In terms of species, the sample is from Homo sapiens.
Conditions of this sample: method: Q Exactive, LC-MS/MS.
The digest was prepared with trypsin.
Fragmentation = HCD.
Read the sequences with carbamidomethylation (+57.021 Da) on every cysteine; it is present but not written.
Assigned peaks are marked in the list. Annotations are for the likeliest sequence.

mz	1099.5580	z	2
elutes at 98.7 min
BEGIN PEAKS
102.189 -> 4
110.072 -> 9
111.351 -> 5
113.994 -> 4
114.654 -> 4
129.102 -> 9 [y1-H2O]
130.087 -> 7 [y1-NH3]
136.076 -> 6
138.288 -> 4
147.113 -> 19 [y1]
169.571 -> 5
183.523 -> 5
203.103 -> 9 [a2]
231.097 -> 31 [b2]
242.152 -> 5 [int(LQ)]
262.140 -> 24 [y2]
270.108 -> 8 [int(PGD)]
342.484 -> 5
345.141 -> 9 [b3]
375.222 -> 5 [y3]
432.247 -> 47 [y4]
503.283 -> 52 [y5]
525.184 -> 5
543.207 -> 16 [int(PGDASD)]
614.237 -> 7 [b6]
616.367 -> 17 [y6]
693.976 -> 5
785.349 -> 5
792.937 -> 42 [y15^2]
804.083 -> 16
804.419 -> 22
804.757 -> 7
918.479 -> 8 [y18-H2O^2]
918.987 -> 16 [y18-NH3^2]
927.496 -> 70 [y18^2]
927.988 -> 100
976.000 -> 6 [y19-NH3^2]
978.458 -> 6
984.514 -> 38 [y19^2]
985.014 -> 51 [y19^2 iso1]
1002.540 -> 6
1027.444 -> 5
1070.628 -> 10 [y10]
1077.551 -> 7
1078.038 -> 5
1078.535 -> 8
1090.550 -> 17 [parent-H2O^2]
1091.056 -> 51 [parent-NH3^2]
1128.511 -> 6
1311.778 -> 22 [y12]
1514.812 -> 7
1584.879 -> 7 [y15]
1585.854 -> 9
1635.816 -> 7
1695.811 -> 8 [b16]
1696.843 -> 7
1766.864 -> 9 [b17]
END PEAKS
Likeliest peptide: TENPGDASDLQGRQLLAGLDK - confident
Molecular formula: C91H152N28O35 | Precursor mass error: +1.8 ppm | Bonds covered: 11 of 20 | Residues whose order the peaks leave open: T1-E2, P4-D6, A7-D9, L10-Q11, G12-L15